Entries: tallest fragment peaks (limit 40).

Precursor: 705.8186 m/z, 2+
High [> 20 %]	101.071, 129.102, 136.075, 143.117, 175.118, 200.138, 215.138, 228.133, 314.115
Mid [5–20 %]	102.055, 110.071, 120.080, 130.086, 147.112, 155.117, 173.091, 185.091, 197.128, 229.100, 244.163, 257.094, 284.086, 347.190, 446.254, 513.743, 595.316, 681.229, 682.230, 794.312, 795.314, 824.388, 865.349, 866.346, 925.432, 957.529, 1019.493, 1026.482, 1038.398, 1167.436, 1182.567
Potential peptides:
- C[Pyro-carbamidomethyl]IGATTNDEYRK (prob. 0.75)
Precursor neutral mass: 1409.623 Da
Annotated peaks:
m/z 147.11: y1 +K
m/z 595.32: y4 +EYR
m/z 824.39: y6 +ND
m/z 925.43: y7 +T
m/z 1026.48: y8 +T
m/z 513.74: y8^2
m/z 257.09: b2 +C[Pyro-carbamidomethyl]I
m/z 314.12: b3 +G
m/z 129.10: y1-18
m/z 130.09: y1-17
m/z 229.10: a2
m/z 102.06: imm(E)
m/z 136.08: imm(Y)

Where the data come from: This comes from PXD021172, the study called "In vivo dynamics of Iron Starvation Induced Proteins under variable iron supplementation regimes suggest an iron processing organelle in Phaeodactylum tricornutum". The material is from Phaeodactylum tricornutum. Sample conditions: material: cells. Cleaved with trypsin. Instrument of acquisition: Q Exactive Plus.